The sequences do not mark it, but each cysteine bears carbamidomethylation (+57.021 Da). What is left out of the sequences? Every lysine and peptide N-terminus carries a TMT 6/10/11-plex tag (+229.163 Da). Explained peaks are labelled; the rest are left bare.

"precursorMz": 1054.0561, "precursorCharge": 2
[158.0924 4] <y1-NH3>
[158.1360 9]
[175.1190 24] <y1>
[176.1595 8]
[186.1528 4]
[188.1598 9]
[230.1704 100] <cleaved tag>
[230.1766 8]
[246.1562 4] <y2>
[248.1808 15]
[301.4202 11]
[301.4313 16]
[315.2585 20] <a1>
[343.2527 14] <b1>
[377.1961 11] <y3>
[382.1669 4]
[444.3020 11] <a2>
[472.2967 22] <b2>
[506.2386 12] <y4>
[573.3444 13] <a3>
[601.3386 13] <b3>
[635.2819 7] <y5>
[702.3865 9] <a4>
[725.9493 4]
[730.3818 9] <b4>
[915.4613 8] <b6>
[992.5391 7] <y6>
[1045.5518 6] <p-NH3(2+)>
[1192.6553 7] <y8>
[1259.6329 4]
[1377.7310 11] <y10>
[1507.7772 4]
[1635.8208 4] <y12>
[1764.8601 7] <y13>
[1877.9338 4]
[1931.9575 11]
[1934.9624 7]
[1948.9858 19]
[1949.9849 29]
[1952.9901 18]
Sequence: LEEEGQSLKEEMAR, 99%
Formula: C83[13C]8H153N21[15N]2O31S; Calculated mass: 2106.1033 Da; Error: -2.7 ppm; Cleavages seen: 11 of 13; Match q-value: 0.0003; Taxon: Mus musculus; Stretches of unproven order: G5-Q6, S7-L8

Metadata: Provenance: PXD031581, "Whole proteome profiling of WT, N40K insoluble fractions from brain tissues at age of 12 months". The analysed material came from Mus musculus. Experimental condition: run type: fraction series; material: hippocampus; time: 12 months of age; extract: RIPA-insoluble fraction (8 M urea, 2% SDS); tmt mix: wild type and N40K transgenic; fraction: 29. Proteolysis: trypsin. Acquisition: HCD on Q Exactive HF.